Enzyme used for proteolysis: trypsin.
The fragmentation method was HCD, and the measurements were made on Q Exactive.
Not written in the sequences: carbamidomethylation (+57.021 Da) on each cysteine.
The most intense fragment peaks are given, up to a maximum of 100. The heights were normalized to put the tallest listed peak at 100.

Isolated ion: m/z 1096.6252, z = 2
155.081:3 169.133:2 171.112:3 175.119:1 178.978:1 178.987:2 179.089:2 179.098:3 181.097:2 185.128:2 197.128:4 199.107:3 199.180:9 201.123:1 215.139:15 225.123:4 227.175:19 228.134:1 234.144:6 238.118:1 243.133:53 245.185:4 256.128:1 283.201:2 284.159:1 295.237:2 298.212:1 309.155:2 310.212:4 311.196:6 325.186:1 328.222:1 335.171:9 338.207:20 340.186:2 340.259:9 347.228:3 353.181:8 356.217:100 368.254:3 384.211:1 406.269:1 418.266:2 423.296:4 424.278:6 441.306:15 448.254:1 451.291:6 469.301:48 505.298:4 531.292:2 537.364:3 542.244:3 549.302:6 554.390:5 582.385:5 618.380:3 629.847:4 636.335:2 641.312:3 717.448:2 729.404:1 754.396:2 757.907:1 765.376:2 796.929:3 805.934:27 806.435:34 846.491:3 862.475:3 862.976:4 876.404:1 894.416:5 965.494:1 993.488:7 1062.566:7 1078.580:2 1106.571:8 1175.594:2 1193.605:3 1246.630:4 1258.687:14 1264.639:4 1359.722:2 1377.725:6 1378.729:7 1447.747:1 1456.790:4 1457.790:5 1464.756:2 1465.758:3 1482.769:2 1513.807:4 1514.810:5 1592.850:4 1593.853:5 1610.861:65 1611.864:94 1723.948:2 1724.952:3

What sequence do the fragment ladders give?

The neutral mass calculated from the precursor m/z 1096.6252 and charge 2+ is 2191.236 Da.

With water plus a proton (19.018) as the starting point, the y ladder from the C-terminus reads:
y2 234.144: +215.126 = maybe K + S; order not shown
y3 347.228: +113.084 = L/I
y4 418.266: +71.038 = A
y5 505.298: +87.032 = S
y6 618.380: +113.082 = L/I
y7 717.448: +99.068 = V
y8 846.491: +129.043 = E
y10 1062.566: +216.075 = maybe D + T, or E + S; order not shown
y12 1258.687: +196.121 = maybe P + V; order not shown
y13 1359.722: +101.035 = T
y14 1456.790: +97.068 = P
y15 1513.807: +57.017 = G
y16 1610.861: +97.054 = P
y17 1723.948: +113.087 = L/I
From: last y ion; to: whole peptide (MH+); difference: 468.30 = an unresolved gap

b series | from N-terminus | start H+ (1.007):
b2 243.133: +242.126 = maybe E + L/I, or K + N; order not shown
b3 356.217: +113.084 = L/I
b4 469.301: +113.084 = L/I
b5 582.385: +113.084 = L/I

Combined: <242.126>LLLPGPT<196.121><216.075>EVLSAL<215.126>. These steps give only the mass of each gap. Mass does not tell L from I, so L stands for either.

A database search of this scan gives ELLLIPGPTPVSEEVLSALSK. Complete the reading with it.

242.126: EL, 242.127 by calculation
196.121: PV, 196.121 by calculation
216.075: SE, 216.075 by calculation
215.126: SK, 215.127 by calculation
Peptide mass: 2191.235 Da (calculated).

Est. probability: 99%
Peak labels: y2 at 234.144, y3 at 347.228, y4 at 418.266, y5 at 505.298, y6 at 618.380, y7 at 717.448, y8 at 846.491, y10 at 1062.566, y12 at 1258.687, y12(2+) at 629.847, y13 at 1359.722, y14 at 1456.790, y15 at 1513.807, y16 at 1610.861, y16(2+) at 805.934, y17 at 1723.948, y17(2+) at 862.475, b2 at 243.133, b3 at 356.217, b4 at 469.301, b5 at 582.385, y16-H2O at 1592.850, y16-H2O(2+) at 796.929, b2-H2O at 225.123, b3-H2O at 338.207, b4-H2O at 451.291, b14-H2O at 1457.790, a2 at 215.139, a3 at 328.222, a4 at 441.306, a5 at 554.390, internal-PG at 155.081, internal-PV-CO at 169.133, internal-PT-CO at 171.112, internal-PT-H2O at 181.097, internal-AL at 185.128, internal-PV at 197.128, internal-PT at 199.107, internal-LL-CO at 199.180, internal-LS at 201.123, internal-LL at 227.175, internal-GPT-H2O at 238.118, internal-GPT at 256.128, internal-PVS at 284.159, internal-LLL at 340.259, internal-PGPT at 353.181, internal-PVSEE at 542.244, internal-PGPTPV at 549.302, internal-PVSEEV at 641.312, y16(2+)+i at 806.435, y17(2+)+i at 862.976, y15+i at 1514.810, y16-H2O+i at 1593.853, y16+i at 1611.864, y17+i at 1724.952